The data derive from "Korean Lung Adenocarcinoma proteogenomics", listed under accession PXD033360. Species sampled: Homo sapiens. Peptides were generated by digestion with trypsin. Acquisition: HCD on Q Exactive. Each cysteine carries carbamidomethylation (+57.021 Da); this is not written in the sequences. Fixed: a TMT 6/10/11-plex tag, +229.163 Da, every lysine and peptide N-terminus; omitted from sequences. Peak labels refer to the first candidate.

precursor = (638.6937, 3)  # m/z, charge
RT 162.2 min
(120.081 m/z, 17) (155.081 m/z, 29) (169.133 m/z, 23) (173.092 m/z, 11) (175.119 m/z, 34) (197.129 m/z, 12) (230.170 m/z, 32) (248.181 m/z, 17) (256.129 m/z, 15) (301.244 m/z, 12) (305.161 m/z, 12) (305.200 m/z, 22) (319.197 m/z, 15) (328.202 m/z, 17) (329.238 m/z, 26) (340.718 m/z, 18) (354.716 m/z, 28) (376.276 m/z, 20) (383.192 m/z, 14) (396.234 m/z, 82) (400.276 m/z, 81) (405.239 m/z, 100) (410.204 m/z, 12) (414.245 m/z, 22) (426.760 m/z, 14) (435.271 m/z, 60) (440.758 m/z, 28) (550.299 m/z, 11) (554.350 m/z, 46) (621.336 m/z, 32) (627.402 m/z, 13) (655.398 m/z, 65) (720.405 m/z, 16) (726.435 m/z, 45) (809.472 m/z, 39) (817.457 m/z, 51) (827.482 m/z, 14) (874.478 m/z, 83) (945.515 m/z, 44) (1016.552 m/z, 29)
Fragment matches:
120.08 → imm. F
155.08 → internal PG
169.13 → internal PV-CO
173.09 → internal TA
175.12 → y1
197.13 → internal PV
230.17 → whole tag
256.13 → internal PGT
301.24 → a1
305.16 → y2-NH3
329.24 → b1
383.19 → internal PVAD
400.28 → b2
435.27 → y3
550.30 → y4
554.35 → b4
621.34 → y5
627.40 → a5
655.40 → b5
720.41 → y6
726.44 → b6
809.47 → b7-H2O
817.46 → y7
827.48 → b7
874.48 → y8
945.52 → y9
1016.55 → y10
Possible peptides:
* VAPGTATAAAGPVADLFR: 99%
Modified residues: only the fixed ones
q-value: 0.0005
Protein match: RalBP1-associated Eps domain-containing protein 2 (REPS2, Q8NFH8)
Residues: 63-80
Organism: Homo sapiens
Measured neutral mass: 1913.059 Da
Residues whose order the peaks leave open: P3-G4, L16-F17